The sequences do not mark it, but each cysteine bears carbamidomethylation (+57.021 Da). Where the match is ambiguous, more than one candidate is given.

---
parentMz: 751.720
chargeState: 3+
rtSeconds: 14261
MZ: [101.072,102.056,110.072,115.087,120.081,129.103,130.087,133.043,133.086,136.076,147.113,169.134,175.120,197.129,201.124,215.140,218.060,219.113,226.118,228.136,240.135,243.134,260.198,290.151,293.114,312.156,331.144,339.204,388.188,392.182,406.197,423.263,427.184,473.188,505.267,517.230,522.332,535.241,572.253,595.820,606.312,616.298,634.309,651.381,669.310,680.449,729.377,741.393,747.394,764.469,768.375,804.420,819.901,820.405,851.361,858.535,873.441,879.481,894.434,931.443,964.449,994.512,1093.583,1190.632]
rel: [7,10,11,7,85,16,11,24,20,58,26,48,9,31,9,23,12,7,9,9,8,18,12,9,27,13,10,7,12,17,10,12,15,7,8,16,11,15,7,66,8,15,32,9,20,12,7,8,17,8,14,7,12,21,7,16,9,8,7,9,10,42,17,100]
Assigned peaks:
y(10) 1190.632
y(10)^2 595.820
imm Y 136.076
int VP-CO 169.134
y(8) 994.512
b(5) 634.309
int VP 197.129
int YE 293.114
y(1) 147.113
imm C(cam) 133.043
a(2) 215.140
int PVDDLE 669.310
b(2) 243.134
y(9) 1093.583
b(6) 747.394
int YEV 392.182
y(1)-H2O 129.103
b(4)-H2O 517.230
b(4) 535.241
b(5)-H2O 616.298
int PVDD 427.184
int PVD 312.156
y(3) 423.263
b(3)-H2O 388.188
int GC 218.060
y(2) 260.198
y(4) 522.332
y(1)-NH3 130.087
int IGC 331.144
a(1) 102.056
b(3) 406.197
b(8) 964.449
y(5) 651.381
y(7) 879.481
a(5) 606.312
int LYEV 505.267
b(7) 804.420
b(6)-H2O 729.377
int DDLE 473.188
Proposed peptides: {"ELYEVIGCVPVDDLEVYLK": "99%"}
PTMs: only the fixed ones
Matched intensity: 72%
Cleavages seen: 16 of 18
Protein match: Sacsin (SACS, Q9NZJ4)
Location: 3461-3479
Species: Homo sapiens
Stretches of unproven order: E1-L2, D13-L14

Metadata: Organism(s): Homo sapiens. Conditions of this sample: material: cell line; strain: TOV112D. The peptides come from proteins digested with trypsin. Fragmentation was carried out by HCD.